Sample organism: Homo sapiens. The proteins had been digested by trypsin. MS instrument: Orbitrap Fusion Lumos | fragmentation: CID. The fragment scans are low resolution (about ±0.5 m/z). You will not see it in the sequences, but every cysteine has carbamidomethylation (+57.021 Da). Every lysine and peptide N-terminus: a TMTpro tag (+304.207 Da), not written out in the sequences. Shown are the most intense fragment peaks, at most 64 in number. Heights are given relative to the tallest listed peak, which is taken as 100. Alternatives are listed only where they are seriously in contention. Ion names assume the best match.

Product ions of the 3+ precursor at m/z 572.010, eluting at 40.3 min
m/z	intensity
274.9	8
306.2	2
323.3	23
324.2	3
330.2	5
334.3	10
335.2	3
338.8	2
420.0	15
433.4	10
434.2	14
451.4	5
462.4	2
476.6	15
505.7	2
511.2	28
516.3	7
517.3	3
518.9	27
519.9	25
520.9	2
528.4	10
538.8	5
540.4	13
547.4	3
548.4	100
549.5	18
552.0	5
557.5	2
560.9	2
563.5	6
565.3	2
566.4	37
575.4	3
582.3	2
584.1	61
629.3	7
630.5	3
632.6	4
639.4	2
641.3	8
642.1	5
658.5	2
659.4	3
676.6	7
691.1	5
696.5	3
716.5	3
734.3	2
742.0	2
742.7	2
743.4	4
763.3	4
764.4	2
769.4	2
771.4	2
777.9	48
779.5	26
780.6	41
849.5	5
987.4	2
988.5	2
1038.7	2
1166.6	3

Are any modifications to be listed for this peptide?
No, nothing to report.

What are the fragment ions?
y1 +K: 451.4
y7^2: 584.1
y8^2 +I: 641.3
b1 +E: 434.2
b2 +I: 547.4
y1-18: 433.4
y2-18: 548.4
y6^2 or b6^2: 511.2
y2-18 M+1: 549.5

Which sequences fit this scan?
1. EIFGRIQDK: probable

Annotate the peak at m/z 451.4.
m/z 451.4 is identified as y1, representing the last residue (K), charge 1+.